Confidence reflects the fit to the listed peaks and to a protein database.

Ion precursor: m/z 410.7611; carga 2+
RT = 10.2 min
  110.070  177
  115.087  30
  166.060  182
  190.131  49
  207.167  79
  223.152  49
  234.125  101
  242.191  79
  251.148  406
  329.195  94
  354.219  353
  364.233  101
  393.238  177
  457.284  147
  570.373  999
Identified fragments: {"329.195": "y3 +PGR", "457.284": "y4 +K", "570.373": "y5 +L", "354.219": "y6²⁺ +H", "251.148": "b2 +LH", "364.233": "b3 +L", "223.152": "a2", "110.070": "H immonium"}
Potential peptides: {"LHLKPGR": 0.99}
PTMs: none | Molecular formula: C37H65N13O8 | Calculated monoisotopic mass: 819.5079 Da | Precursor error: -0.3 ppm | Cleavages seen: 4 of 6 | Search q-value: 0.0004 | Observed mass: 819.508 Da | Order not fixed by the main ion series: P5-R7

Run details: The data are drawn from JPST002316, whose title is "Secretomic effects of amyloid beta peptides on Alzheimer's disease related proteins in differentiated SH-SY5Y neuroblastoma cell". The sample analysed here came from Homo sapiens. Recorded for this sample: strain: SH-SY5Y; material: culture medium (secretome); treatment: none; medium: DMEM with 10% FBS; method: nanoLC ZenoTOF 7600 DDA. Digestion: trypsin. MS/MS fragmentation: HCD.